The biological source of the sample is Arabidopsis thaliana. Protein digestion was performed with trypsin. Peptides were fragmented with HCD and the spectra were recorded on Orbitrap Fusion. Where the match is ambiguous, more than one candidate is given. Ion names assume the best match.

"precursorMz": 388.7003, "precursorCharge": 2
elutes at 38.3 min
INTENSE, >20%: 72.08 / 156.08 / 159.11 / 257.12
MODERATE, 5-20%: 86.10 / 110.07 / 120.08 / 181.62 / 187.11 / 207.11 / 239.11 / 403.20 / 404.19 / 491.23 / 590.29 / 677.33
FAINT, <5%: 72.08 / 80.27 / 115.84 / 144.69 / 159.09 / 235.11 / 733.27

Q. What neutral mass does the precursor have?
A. The value is 775.386 Da, the product of (m/z − 1.00728) and 2.

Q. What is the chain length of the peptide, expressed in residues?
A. Peptide length = 7 residues.

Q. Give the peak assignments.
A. 156.08 is y1; 257.12 is y2; 590.29 is y5; 677.33 is y6; 187.11 is b2; 239.11 is y2-H2O; 403.20 is b4-H2O; 159.11 is a2; 207.11 is int AY-CO; 235.11 is int AY; 72.08 is imm V; 110.07 is imm H

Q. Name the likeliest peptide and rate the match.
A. VSAYVTH [strong, 95%]

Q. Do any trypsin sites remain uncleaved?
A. No missed sites.

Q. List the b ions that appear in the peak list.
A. b2.

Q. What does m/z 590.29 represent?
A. The signal at m/z 590.29 is annotated y5: the last 5 residues (AYVTH), charge 1+.

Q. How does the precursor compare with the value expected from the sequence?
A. The theoretical m/z is 388.7005, which gives an error of -0.5 ppm.